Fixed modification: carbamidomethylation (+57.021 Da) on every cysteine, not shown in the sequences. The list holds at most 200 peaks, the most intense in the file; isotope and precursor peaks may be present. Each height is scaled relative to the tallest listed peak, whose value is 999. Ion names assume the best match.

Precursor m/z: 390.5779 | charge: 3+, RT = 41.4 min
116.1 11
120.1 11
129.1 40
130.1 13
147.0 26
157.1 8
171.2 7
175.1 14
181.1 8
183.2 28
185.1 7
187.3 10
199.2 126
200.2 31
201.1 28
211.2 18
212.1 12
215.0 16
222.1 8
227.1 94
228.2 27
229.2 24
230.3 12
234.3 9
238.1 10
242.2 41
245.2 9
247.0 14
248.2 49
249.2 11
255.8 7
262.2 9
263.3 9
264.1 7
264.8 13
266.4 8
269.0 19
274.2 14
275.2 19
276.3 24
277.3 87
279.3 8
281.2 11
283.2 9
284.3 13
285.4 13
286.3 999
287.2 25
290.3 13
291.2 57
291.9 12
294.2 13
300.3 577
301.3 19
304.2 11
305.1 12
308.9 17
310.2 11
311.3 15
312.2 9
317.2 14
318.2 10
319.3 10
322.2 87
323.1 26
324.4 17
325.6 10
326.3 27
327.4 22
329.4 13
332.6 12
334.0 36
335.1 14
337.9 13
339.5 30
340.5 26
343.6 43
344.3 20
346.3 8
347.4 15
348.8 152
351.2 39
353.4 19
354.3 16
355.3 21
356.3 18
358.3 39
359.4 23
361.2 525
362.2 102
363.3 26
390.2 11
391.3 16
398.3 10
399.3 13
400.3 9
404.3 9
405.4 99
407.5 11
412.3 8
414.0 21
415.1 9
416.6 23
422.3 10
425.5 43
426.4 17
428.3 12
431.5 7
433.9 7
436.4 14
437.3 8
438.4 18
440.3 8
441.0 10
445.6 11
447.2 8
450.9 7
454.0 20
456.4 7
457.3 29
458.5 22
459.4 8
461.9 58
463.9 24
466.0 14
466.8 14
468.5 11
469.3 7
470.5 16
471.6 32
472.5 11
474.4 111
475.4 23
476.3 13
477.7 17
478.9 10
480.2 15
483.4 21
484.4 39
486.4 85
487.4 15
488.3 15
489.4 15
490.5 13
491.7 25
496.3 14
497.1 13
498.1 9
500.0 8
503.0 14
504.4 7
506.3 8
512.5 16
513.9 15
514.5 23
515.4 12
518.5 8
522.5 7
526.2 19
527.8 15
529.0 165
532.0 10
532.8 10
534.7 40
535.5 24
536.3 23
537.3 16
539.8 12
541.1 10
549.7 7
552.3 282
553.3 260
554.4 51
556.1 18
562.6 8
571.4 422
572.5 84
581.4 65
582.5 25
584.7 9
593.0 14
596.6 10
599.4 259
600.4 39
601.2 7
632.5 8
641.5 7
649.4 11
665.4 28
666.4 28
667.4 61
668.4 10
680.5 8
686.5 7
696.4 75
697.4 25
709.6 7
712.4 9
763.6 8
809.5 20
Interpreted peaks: y1-H2O at 129.1, y1 at 147.0, b2 at 242.2, y2 at 248.2, y5-H2O^2 at 277.3, y5^2 at 286.3, b5^2 at 300.3, b6^2 at 348.8, y3 at 361.2, y3 isotope at 362.2, b7^2 at 405.4, y4-NH3 at 457.3, y4 at 474.4, y4 isotope at 475.4, b4 at 484.4, y9^2 at 529.0, y5 at 571.4, y5 isotope at 572.5, b5-H2O at 581.4, b5-H2O isotope at 582.5, b5 at 599.4, b5 isotope at 600.4, b6 at 696.4, b6 isotope at 697.4, b7 at 809.5
Best candidate: LKELDPLLTK
Assignment confidence: 0.99
Chemical formula: C54H96N12O16 | Calculated monoisotopic mass: 1168.7067 Da | Bond coverage: 8 of 9 | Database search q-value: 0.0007 | Precursor neutral mass: 1168.712 Da | Residues the ladder does not order: E3-L4

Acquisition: Organism of origin: Euglena gracilis. Recorded for this sample: strain: Z1; medium: Hutner's medium; material: flagellar fraction. Enzyme used for proteolysis: trypsin. Mass spectrometer: LTQ Orbitrap Velos. Fragmentation method: CID. Low-resolution MS/MS; allow 0.5 m/z on fragment masses.